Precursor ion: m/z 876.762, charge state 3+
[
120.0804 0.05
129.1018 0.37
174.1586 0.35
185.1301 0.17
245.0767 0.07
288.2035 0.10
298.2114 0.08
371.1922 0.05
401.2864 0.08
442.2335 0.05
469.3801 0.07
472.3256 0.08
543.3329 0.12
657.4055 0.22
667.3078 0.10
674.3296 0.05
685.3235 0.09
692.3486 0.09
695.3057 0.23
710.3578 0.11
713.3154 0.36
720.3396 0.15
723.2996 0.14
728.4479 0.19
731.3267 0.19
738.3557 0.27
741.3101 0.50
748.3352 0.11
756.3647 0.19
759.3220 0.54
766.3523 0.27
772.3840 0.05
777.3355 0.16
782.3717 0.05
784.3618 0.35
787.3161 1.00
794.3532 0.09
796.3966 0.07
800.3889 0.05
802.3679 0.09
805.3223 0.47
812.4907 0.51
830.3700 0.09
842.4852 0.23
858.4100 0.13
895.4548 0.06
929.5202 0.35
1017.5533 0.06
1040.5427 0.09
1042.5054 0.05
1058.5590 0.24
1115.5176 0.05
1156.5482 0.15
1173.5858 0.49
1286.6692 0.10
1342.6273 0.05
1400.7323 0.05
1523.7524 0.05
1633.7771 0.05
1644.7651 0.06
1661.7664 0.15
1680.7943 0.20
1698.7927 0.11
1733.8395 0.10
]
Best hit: IALADAGDSVEDANLDESNANAAILR (0.99)
Elemental formula: C108H178N32O44; Matched intensity: 29%; Cleavages seen: 15 of 25
Fragment matches: 185.1301 -> b2 | 288.2035 -> y2 | 298.2114 -> b3 | 371.1922 -> int(ALAD) | 401.2864 -> y3 | 472.3256 -> y4 | 657.4055 -> y6 | 692.3486 -> y13-NH3++ | 728.4479 -> y7 | 796.3966 -> b9-H2O | 842.4852 -> y8 | 858.4100 -> y16++ | 895.4548 -> b10-H2O | 929.5202 -> y9 | 1040.5427 -> y10-H2O | 1042.5054 -> b11 | 1058.5590 -> y10 | 1156.5482 -> y11-NH3 | 1173.5858 -> y11 | 1286.6692 -> y12 | 1342.6273 -> b14 | 1400.7323 -> y13 | 1698.7927 -> y16-NH3

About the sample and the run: The proteins had been digested by trypsin.